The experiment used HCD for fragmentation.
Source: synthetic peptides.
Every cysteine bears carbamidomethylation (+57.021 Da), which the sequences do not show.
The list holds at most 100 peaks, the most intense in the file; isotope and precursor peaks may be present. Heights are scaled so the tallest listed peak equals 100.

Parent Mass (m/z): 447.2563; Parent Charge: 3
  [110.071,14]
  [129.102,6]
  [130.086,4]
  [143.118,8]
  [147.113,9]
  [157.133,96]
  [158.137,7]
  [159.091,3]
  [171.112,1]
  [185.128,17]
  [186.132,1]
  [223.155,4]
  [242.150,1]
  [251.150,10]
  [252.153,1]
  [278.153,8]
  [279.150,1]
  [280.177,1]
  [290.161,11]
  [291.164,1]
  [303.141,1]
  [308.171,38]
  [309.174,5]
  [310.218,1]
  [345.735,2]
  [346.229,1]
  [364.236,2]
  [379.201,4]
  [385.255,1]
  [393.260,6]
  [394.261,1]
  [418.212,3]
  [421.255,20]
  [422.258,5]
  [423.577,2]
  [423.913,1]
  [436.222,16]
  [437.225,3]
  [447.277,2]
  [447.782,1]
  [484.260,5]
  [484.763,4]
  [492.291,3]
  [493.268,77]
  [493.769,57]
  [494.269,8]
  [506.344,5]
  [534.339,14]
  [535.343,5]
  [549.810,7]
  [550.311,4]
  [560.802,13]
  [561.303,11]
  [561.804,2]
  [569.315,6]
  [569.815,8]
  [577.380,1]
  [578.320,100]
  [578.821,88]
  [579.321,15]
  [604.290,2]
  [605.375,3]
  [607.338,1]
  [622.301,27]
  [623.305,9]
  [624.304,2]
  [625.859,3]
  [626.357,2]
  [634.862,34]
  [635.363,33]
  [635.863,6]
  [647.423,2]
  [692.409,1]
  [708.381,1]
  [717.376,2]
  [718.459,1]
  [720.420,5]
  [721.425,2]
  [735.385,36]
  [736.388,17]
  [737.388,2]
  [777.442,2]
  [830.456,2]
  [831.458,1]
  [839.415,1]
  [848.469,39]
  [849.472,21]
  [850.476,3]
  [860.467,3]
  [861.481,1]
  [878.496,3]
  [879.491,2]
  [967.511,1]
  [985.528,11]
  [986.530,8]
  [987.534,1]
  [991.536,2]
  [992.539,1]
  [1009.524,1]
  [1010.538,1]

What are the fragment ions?
147.11  y1 +K
278.15  y2 +M
379.20  y3 +T
436.22  y4 +G
622.30  y5 +W
735.39  y6 +L
848.47  y7 +L
985.53  y8 +H
493.27  y8^2
549.81  y9^2 +I
578.32  y10^2 +G
634.86  y11^2 +L
423.58  y11^3
185.13  b2 +AL
242.15  b3 +G
492.29  b5 +IH
605.38  b6 +L
718.46  b7 +L
129.10  y1-H2O
130.09  y1-NH3
418.21  y4-H2O
604.29  y5-H2O
303.14  y5-NH3^2
717.38  y6-H2O
830.46  y7-H2O
967.51  y8-H2O
484.26  y8-H2O^2
569.32  y10-H2O^2
625.86  y11-H2O^2
157.13  a2
577.38  a6
143.12  internal-LG-CO
171.11  internal-LG
223.16  internal-IH-CO
251.15  internal-IH
308.17  internal-GIH
364.24  internal-IHL
421.26  internal-LGIH
550.31  internal-HLLW
110.07  imm(H)
159.09  imm(W)
158.14  a2 13C
186.13  b2 13C
252.15  internal-IH 13C
309.17  internal-GIH 13C
422.26  internal-LGIH 13C
423.91  y11^3 13C
437.23  y4 13C
484.76  y8-H2O^2 13C
493.77  y8^2 13C
494.27  y8^2 13C2
569.82  y10-H2O^2 13C
578.82  y10^2 13C
579.32  y10^2 13C2
623.31  y5 13C
624.30  y5 13C2
626.36  y11-H2O^2 13C
635.36  y11^2 13C
635.86  y11^2 13C2
736.39  y6 13C
737.39  y6 13C2
831.46  y7-H2O 13C
849.47  y7 13C
850.48  y7 13C2
986.53  y8 13C
987.53  y8 13C2

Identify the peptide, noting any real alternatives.
ALGIHLLWGTMK (confidence 99%)